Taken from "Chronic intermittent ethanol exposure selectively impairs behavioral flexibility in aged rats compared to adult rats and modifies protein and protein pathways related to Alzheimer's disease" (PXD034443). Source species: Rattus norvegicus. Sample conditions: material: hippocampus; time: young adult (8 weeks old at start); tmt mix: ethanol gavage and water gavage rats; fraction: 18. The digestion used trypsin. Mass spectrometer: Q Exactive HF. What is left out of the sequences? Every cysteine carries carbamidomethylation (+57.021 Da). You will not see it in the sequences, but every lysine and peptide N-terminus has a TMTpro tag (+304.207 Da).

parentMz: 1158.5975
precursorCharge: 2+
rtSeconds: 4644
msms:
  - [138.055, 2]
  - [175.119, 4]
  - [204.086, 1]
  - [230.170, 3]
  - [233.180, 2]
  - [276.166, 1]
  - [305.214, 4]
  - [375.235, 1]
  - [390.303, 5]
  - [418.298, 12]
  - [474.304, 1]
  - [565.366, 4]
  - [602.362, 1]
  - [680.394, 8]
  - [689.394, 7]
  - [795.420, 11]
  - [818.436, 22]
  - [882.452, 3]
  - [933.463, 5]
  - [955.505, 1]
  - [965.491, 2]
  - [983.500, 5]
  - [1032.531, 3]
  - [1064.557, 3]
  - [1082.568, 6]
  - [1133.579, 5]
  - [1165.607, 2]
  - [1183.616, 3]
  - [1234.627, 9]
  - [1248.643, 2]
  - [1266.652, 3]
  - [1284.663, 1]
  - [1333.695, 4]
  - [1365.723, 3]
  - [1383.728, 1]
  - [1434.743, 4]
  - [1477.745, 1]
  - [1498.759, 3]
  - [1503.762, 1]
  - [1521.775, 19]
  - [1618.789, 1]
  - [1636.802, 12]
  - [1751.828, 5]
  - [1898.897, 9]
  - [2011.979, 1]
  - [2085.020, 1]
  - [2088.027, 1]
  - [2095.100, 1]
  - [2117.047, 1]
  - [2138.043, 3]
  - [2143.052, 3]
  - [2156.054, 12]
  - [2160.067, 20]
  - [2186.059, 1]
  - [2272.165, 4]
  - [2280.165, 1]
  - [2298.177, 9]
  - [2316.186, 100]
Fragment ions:
175.119	y1
276.166	y2
375.235	y3
474.304	y4
602.362	y5
689.394	y6
818.436	y7
933.463	y8
1032.531	y9
1133.579	y10
1234.627	y11
1333.695	y12
1434.743	y13
1521.775	y14
1636.802	y15
1751.828	y16
1898.897	y17
418.298	b1
565.366	b2
680.394	b3
795.420	b4
882.452	b5
983.500	b6
1082.568	b7
1183.616	b8
1284.663	b9
1383.728	b10
1498.759	b11
1503.762	y14-H2O
1618.789	y15-H2O
965.491	b6-H2O
1064.557	b7-H2O
1165.607	b8-H2O
1266.652	b9-H2O
1365.723	b10-H2O
390.303	a1
955.505	a6
2316.186	precursor
305.214	whole tag
Best candidate: LFDDSTVTTVDESQVVTR
Chance of being right: 99%
Mods: only the fixed ones | Precursor mass error: -0.6 ppm | Explained intensity: 81% | Cleavages seen: 17 of 17 | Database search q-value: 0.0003 | Protein's organism: Rattus norvegicus | Precursor neutral mass: 2315.180 Da